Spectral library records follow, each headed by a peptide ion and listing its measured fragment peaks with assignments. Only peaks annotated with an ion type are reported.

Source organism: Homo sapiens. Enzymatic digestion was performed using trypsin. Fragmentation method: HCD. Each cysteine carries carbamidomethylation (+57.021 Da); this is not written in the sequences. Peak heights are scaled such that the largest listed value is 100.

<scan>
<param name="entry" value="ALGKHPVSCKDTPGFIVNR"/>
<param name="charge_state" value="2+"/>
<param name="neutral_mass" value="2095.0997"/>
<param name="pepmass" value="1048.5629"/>
<mz>110.072 175.118 186.125 388.231 489.294 507.310 685.412 795.419 802.460 854.926 863.940 864.442 903.507 956.511 1018.538 1039.559 1193.614 1393.694 1589.818 1590.812</mz>
<intensity>8 10 40 8 100 9 7 14 36 14 39 48 73 10 11 21 23 27 81 86</intensity>
<annotation>"imm. H" "y1" "GK internal" "y3" "b5-H2O" "b5" "b7-H2O" "y14^2+" "y7" "y15-H2O^2+" "y15^2+" "y15^2+ isotope" "y8" "y17^2+" "y9" "p-H2O^2+" "b11" "y12" "y14" "y14 isotope"</annotation>
</scan>
ID confidence: 0.99

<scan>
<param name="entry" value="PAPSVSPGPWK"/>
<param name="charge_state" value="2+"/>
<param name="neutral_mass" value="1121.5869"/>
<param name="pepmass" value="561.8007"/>
<mz>127.087 129.103 130.087 141.102 147.113 155.081 157.097 169.097 185.092 266.150 353.181 371.190 477.755 584.318 671.350 770.421 857.451 954.502 1025.546</mz>
<intensity>6 17 5 52 13 6 11 41 17 6 3 4 100 51 38 28 70 87 11</intensity>
<annotation>"PG-CO internal" "y1-H2O" "y1-NH3" "a2" "y1" "PG internal" "PS-CO internal" "b2" "PS internal" "b3" "b4" "PSVS internal" "y9^2+" "y5" "y6" "y7" "y8" "y9" "y10"</annotation>
</scan>
ID confidence: 0.99

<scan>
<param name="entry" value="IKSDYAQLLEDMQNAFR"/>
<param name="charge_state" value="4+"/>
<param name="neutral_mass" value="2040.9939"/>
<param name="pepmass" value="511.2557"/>
<mz>101.071 102.056 104.053 120.081 136.076 158.093 175.119 199.181 200.103 215.139 227.066 227.176 243.134 245.077 305.161 322.188 358.161 366.130 393.225 403.706 437.166 444.245 460.248 471.244 490.241 507.268 607.308 609.805 618.299 635.327 678.352 766.367 789.381 806.404 864.369 881.394 902.460 919.488 993.411 1010.436 1276.645</mz>
<intensity>26 11 34 23 40 11 40 21 7 16 11 14 15 9 11 43 24 10 44 10 9 8 6 7 18 100 15 8 41 33 17 14 6 37 8 27 6 30 7 23 8</intensity>
<annotation>"imm. Q" "imm. E" "imm. M" "imm. F" "imm. Y" "y1-NH3" "y1" "LL-CO internal" "AQ internal" "LE-CO internal" "ED-H2O internal" "LL internal" "LE internal" "ED internal" "y2-NH3" "y2" "LED internal" "SDY internal" "y3" "b7^2+" "SDYA internal" "b4" "b8^2+" "LLED internal" "y4-NH3" "y4" "b5" "y10-H2O^2+" "y5-NH3" "y5" "b6" "y6" "b7-NH3" "b7" "y7-NH3" "y7" "b8-NH3" "b8" "y8-NH3" "y8" "b11"</annotation>
</scan>
ID confidence: 0.95